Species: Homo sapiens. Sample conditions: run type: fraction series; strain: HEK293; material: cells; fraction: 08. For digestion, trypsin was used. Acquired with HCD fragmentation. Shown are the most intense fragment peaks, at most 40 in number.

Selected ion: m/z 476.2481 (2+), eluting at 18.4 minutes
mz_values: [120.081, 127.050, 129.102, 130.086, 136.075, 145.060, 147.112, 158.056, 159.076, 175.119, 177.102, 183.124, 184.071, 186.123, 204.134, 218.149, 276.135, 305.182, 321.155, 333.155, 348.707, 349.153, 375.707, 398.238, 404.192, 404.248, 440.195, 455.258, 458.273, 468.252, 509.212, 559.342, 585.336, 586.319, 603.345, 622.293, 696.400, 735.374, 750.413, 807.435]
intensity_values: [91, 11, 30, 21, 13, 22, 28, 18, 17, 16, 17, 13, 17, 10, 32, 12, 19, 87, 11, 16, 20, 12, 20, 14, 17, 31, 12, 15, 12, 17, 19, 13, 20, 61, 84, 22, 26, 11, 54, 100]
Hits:
  (+43.01)-TGFQAVTGK | very high, 99%
Molecular formula: C41H66N12O14; Calculated monoisotopic mass: 950.4821 Da; Precursor mass error: -0.5 ppm; From protein: Eukaryotic translation initiation factor 2 subunit 2 (EIF2S2, P20042); Precursor neutral mass: 950.482 Da
Peak annotations: 120.081 = imm F; 129.102 = y1-H2O; 130.086 = y1-NH3; 145.060 = b1; 147.112 = y1; 159.076 = TG internal; 184.071 = b2-H2O; 186.123 = y2-H2O; 204.134 = y2; 276.135 = FQ internal; 305.182 = y3; 321.155 = a3; 333.155 = GFQ internal; 349.153 = b3; 375.707 = y7(2+); 404.192 = GFQA internal; 404.248 = y4; 585.336 = y6-H2O; 586.319 = y6-NH3; 603.345 = y6; 750.413 = y7; 807.435 = y8